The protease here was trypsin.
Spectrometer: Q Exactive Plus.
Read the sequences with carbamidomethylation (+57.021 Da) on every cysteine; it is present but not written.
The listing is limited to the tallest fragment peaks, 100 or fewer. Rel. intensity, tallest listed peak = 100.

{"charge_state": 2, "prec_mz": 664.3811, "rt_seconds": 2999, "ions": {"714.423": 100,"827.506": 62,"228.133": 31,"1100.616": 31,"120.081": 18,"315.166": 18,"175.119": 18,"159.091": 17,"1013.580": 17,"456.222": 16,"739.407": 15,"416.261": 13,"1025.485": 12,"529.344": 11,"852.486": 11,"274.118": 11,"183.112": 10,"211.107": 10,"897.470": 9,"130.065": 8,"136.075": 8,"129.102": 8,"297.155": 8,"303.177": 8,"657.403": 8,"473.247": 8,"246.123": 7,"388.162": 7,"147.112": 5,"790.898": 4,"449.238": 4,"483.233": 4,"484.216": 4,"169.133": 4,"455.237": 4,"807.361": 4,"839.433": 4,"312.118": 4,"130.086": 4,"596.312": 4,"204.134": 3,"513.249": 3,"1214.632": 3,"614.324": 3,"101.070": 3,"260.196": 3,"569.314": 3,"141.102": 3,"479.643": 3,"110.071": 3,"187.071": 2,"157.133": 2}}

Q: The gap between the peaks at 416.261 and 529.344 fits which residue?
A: Spacing 113.083 -> leucine or isoleucine (L/I), residue mass 113.084.

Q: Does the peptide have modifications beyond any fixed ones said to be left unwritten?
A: None.

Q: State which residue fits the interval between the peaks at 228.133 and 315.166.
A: That is a gap of 87.033, so it matches serine (S) (residue mass 87.032).

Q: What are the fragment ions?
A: 175.119 -> y1 +R; 303.177 -> y2 +Q; 416.261 -> y3 +L; 529.344 -> y4 +I; 657.403 -> y5 +Q; 714.423 -> y6 +G; 827.506 -> y7 +L; 1013.580 -> y8 +W; 1100.616 -> y9 +S; 228.133 -> b2 +LN; 315.166 -> b3 +S; 614.324 -> b5 +WL; 211.107 -> b2-NH3; 297.155 -> b3-H2O; 483.233 -> b4-H2O; 484.216 -> b4-NH3; 596.312 -> b5-H2O; 246.123 -> internal SW-CO; 274.118 -> internal SW; 388.162 -> internal NSW; 101.070 -> imm. Q; 159.091 -> imm. W

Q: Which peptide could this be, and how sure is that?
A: LNSWLGQILQR (prob. 99%)

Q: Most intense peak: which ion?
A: Assignment for m/z 714.423: y6, i.e. the last 6 residues (GQILQR), charge 1+.

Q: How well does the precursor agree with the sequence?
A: By calculation the m/z is 664.3777, which means an error of +5.1 ppm.